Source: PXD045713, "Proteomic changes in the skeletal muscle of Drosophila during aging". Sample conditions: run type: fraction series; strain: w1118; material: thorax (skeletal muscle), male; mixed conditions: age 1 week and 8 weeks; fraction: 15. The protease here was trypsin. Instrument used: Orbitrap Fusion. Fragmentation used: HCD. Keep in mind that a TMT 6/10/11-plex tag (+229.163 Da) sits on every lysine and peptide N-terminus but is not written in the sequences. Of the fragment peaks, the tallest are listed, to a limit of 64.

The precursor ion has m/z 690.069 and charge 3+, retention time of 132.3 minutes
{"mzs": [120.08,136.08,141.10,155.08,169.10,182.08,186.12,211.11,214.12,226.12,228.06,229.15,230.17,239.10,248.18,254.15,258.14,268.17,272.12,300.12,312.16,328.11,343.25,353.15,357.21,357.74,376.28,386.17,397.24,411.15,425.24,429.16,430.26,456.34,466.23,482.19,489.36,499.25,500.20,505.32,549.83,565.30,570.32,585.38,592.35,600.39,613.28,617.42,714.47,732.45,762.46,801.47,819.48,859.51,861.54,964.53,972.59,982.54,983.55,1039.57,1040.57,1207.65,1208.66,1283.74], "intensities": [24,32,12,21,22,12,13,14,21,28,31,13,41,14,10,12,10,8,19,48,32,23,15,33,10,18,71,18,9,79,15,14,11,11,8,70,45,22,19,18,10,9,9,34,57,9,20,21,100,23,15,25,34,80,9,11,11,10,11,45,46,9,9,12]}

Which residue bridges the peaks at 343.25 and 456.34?
The step is 113.09; leucine or isoleucine (L/I) has residue mass 113.08 and matches it.

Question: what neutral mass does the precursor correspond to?
Multiplying (m/z − 1.00728) by 3 gives a neutral mass of 2067.185 Da.

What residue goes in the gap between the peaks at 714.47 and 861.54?
The distance between the peaks is 147.07, which fits the residue mass of phenylalanine (F), 147.07.

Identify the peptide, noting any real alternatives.
LLEFSYGPAFPQLK
Match confidence: 0.99

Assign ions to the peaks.
- 376.28: y1
- 489.36: y2
- 617.42: y3
- 714.47: y4
- 357.74: y4(2+)
- 861.54: y5
- 343.25: b1
- 456.34: b2
- 585.38: b3
- 732.45: b4
- 819.48: b5
- 982.54: b6
- 1039.57: b7
- 1207.65: b9
- 600.39: y3-17
- 801.47: b5-18
- 964.53: b6-18
- 226.12: internal GPA
- 120.08: imm. F
- 136.08: imm. Y
- 230.17: tag ion
- 983.55: b6 iso1
- 1040.57: b7 iso1
- 1208.66: b9 iso1

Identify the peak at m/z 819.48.
The ion observed at m/z 819.48 is b5. It represents the first 5 residues (LLEFS), charge 1+.

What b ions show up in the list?
b1, b2, b3, b4, b5, b6, b7 and b9.

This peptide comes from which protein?
Uncharacterized protein, isoform H (CG32689, X2JEC6), residues 266 to 279 (not unique: other genes encoding it, 5).

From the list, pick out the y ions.
y1, y2, y3, y4 and y5.